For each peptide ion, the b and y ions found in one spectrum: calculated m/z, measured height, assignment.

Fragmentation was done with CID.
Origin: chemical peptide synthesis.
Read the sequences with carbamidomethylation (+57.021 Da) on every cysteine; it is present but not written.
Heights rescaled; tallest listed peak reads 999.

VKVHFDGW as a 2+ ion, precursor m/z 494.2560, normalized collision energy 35
205.0972 460 y1
228.1707 250 b2
262.1186 460 y2
306.1868 20 b5²⁺
327.2391 180 b3
363.7003 40 b6²⁺
377.1456 130 y3
392.2110 80 b7²⁺
444.7218 330 y7²⁺
464.2980 919 b4
524.2140 460 y4
611.3664 310 b5
661.2729 420 y5
726.3933 450 b6
760.3413 999 y6
783.4148 370 b7
888.4363 90 y7

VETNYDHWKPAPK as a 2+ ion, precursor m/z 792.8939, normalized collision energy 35
244.1656 190 y2
315.2027 40 y3
412.2554 539 y4
432.2480 20 y7²⁺
444.2089 20 b4
489.7614 20 y8²⁺
523.2224 30 b8²⁺
540.3504 260 y5
571.2931 30 y9²⁺
587.2698 20 b9²⁺
607.2722 100 b5
628.3146 130 y10²⁺
635.7962 40 b10²⁺
671.3148 150 b11²⁺
678.8384 999 y11²⁺
719.8411 80 b12²⁺
722.2991 240 b6
726.4297 240 y6
743.3597 120 y12²⁺
859.3581 240 b7
863.4886 619 y7
978.5156 230 y8
1045.4374 470 b8
1141.5789 100 y9
1173.5323 659 b9
1255.6218 50 y10
1270.5851 20 b10
1341.6222 370 b11
1356.6696 60 y11
1438.6750 20 b12

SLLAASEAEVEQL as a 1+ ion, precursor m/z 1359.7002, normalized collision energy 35
456.2816 10 b5
543.3137 10 b6
617.3141 20 y5
672.3563 70 b7
688.3512 60 y6
743.3934 130 b8
817.3938 30 y7
872.4360 460 b9
904.4258 70 y8
971.5044 999 b10
975.4630 50 y9
1046.5000 60 y10
1100.5470 829 b11
1159.5841 40 y11
1228.6056 779 b12

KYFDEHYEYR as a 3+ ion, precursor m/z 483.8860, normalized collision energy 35
175.1190 10 y1
292.1656 20 b2
315.6477 20 y4²⁺
338.1823 270 y2
384.1772 130 y5²⁺
410.6848 120 b6²⁺
448.6985 689 y6²⁺
467.2249 140 y3
492.2165 20 b7²⁺
506.2120 60 y7²⁺
554.2609 410 b4
556.7378 140 b8²⁺
579.7462 549 y8²⁺
630.2882 340 y4
661.2778 999 y9²⁺
683.3035 40 b5
767.3471 40 y5
820.3624 30 b6
896.3897 10 y6
1011.4166 30 y7

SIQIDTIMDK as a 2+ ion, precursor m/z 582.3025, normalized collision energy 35
201.1234 130 b2
262.1397 60 y2
329.1819 220 b3
393.1802 130 y3
442.2660 120 b4
482.2444 999 y8²⁺
506.2643 100 y4
538.7864 30 y9²⁺
557.2930 60 b5
607.3120 80 y5
658.3406 30 b6
722.3389 370 y6
771.4247 50 b7
835.4230 509 y7
902.4652 50 b8
963.4816 679 y8
1017.4921 30 b9

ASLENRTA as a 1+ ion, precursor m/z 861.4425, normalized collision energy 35
272.1605 30 b3
347.2037 50 y3
401.2031 50 b4
461.2467 839 y4
515.2460 60 b5
590.2892 70 y5
671.3471 749 b6
703.3734 130 y6
772.3948 999 b7
790.4053 689 y7

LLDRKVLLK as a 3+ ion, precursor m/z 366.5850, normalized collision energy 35
130.6021 90 y2²⁺
147.1128 140 y1
187.1441 60 y3²⁺
227.1754 160 b2
236.6783 30 y4²⁺
260.1969 60 y2
300.7258 50 y5²⁺
313.7029 30 b5²⁺
342.2024 230 b3
373.2809 90 y3
378.7763 639 y6²⁺
419.7791 40 b7²⁺
436.2898 999 y7²⁺
472.3493 170 y4
476.3211 90 b8²⁺
492.8318 589 y8²⁺
498.3035 30 b4
600.4443 10 y5
626.3984 30 b5
725.4669 60 b6
838.5509 20 b7

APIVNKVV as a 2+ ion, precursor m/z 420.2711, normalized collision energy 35
169.0972 170 b2
217.1547 80 y2
282.1812 140 b3
312.1974 60 b6²⁺
336.2262 200 y6²⁺
345.2496 30 y3
361.7316 649 b7²⁺
381.2496 120 b4
384.7525 999 y7²⁺
459.2926 230 y4
495.2926 30 b5
558.3610 430 y5
623.3875 240 b6
671.4450 400 y6
722.4559 579 b7
768.4978 20 y7

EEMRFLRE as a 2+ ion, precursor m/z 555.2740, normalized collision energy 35
304.1616 30 y2
417.2456 100 y3
426.2314 969 y6²⁺
481.7475 330 b7²⁺
490.7527 849 y7²⁺
546.2341 999 b4
564.3140 100 y4
806.3865 30 b6
851.4556 30 y6